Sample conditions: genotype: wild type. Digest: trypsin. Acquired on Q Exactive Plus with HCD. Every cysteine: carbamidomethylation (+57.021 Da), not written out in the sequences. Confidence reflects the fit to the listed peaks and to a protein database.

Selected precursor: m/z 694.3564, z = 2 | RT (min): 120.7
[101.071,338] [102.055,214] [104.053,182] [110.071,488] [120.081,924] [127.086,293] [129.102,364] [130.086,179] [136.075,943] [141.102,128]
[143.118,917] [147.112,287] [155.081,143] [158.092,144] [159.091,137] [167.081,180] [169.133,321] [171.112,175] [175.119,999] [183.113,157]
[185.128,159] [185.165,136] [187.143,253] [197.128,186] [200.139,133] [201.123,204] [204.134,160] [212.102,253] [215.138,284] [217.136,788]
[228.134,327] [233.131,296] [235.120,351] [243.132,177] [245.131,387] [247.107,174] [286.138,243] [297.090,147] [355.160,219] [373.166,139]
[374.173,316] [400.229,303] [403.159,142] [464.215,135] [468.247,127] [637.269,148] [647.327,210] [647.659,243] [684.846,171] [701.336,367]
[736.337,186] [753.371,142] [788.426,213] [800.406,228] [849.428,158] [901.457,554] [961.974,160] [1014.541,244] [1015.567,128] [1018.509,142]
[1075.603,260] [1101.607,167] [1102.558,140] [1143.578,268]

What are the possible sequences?
#1 MLEITVWDQPR	99%

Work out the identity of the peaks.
[(175.119, "y1+"), (400.229, "y3+"), (701.336, "y5+"), (800.406, "y6+"), (901.457, "y7+"), (1014.541, "y8+"), (1143.578, "y9+"), (245.131, "b2+"), (374.173, "b3+"), (158.092, "y1-NH3+"), (217.136, "a2+"), (101.071, "imm. Q"), (102.055, "imm. E"), (104.053, "imm. M"), (159.091, "imm. W")]

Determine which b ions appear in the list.
b2 and b3.

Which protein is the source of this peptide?
Regulating synaptic membrane exocytosis protein 1 (Rims1, Q99NE5), residues 662 to 672.

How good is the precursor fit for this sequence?
The theoretical m/z is 694.3556, which gives an error of +1.2 ppm.

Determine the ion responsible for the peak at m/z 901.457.
That's y7+ at m/z 901.457, in other words the last 7 residues (TVWDQPR), charge 1+.